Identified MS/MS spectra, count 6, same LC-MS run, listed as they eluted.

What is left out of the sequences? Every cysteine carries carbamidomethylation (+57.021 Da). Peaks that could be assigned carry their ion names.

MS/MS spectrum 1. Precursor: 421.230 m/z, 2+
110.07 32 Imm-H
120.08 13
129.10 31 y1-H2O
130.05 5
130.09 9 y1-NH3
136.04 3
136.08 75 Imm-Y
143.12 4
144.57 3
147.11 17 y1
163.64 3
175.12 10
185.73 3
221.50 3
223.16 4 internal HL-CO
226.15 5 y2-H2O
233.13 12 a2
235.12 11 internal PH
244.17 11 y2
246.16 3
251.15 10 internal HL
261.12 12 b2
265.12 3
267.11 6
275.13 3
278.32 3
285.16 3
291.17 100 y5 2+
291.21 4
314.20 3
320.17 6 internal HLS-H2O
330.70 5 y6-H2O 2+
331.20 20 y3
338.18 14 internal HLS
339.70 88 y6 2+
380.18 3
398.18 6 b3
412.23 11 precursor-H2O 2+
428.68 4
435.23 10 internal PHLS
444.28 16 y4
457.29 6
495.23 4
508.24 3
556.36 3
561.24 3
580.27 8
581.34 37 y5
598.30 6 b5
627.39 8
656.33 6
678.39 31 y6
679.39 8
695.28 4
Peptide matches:
  YPHLSPK: 99%

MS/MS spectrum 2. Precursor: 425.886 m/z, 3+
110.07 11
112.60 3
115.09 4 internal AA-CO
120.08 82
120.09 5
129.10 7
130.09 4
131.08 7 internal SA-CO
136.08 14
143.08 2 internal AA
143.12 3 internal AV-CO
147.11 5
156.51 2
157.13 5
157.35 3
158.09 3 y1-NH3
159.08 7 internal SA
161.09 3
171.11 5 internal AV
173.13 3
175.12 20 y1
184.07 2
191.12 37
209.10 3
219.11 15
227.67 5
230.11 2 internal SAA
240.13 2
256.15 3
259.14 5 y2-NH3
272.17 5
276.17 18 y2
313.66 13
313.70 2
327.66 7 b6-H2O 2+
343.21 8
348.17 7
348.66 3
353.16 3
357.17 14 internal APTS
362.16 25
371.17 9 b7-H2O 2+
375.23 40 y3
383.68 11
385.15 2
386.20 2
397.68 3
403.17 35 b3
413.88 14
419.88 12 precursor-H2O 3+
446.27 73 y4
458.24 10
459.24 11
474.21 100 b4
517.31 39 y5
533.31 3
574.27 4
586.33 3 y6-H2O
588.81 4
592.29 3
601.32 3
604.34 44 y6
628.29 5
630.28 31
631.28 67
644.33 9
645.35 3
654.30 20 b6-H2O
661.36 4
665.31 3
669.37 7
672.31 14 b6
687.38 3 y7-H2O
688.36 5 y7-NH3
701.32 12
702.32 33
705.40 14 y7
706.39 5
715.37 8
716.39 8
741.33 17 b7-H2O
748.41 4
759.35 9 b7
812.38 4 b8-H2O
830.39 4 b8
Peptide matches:
  RMDAPTSAAVTR: 99%

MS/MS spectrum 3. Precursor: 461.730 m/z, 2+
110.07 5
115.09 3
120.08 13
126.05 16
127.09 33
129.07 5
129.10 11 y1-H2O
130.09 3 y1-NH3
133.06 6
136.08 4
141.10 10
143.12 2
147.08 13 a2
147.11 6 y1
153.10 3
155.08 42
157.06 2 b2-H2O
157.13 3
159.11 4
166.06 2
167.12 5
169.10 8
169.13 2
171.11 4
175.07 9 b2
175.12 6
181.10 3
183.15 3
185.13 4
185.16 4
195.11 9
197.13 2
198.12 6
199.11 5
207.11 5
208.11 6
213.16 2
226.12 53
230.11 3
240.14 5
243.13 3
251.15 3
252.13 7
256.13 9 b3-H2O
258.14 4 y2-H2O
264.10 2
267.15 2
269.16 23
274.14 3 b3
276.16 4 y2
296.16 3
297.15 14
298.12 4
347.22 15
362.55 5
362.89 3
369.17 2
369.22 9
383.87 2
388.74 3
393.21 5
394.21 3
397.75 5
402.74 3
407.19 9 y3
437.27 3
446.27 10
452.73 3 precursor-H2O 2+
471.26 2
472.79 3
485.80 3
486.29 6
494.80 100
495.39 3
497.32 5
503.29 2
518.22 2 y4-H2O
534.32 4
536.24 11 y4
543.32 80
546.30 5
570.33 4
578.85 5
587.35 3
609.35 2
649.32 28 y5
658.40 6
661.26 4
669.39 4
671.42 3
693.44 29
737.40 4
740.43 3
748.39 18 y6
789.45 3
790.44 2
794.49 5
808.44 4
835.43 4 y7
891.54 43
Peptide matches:
  SSVLEMEK: 90%
Another precursor seems to contribute: GPAAPPPTPVKPPR/3 at m/z 461.27, with b2 (155.08); y1 (175.12); b3 (226.12); b4 (297.15); y3 (369.22); y6 (693.44); y8 (891.54)

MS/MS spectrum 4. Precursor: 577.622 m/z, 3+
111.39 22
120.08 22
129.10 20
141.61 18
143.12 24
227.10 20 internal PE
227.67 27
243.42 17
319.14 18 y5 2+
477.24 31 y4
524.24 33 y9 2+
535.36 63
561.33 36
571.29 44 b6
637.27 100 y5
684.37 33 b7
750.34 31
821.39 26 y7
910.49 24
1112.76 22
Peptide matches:
  LPMASALPEALCSQSR: 90%

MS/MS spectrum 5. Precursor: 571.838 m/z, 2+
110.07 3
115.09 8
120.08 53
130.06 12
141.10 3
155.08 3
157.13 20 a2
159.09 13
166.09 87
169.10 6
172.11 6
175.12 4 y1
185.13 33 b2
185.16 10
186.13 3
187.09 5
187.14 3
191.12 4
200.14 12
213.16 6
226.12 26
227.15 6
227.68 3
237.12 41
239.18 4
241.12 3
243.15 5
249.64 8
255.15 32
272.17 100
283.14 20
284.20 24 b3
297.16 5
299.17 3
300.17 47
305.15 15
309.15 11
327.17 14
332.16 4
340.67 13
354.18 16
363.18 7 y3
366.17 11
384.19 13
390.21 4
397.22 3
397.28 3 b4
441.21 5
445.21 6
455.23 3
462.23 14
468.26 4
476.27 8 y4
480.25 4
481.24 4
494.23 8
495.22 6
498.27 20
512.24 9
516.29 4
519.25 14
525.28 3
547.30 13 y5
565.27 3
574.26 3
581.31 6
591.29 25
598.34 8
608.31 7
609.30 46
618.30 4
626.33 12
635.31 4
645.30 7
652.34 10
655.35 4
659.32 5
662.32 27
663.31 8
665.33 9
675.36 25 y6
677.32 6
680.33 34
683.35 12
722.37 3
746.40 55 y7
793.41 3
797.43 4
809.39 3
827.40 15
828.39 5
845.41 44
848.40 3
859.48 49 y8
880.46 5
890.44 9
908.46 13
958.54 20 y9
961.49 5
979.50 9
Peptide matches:
  ALVIAQALGMR: 99%

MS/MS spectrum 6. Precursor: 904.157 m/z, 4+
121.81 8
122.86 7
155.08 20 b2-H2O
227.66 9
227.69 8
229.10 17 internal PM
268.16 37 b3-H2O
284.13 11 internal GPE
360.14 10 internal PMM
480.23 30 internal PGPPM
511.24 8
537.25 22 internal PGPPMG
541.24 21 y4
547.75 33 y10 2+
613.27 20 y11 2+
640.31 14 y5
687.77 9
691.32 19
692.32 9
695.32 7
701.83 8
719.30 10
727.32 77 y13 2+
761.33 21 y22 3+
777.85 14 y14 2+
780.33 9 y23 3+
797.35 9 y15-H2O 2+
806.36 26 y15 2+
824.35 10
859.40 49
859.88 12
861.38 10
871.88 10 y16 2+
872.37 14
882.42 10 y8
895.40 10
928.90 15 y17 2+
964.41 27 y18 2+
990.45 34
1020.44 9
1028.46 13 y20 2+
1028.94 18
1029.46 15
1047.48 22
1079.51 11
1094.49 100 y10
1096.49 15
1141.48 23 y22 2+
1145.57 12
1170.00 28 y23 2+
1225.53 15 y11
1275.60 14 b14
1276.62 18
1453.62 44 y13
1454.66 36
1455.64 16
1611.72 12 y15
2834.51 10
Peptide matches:
  ATIPGPPMGPGPAMGPEGAANMGTPMMPDNGAVHNDR: 90%

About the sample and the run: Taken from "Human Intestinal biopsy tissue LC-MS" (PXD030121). Biological source: Homo sapiens. The sample: material: colon biopsy tissue; clinical group: severe ulcerative colitis; treatment: none (no infliximab history). Protein cleavage by trypsin. The instrument was Orbitrap Exploris 480, and the fragmentation method was HCD.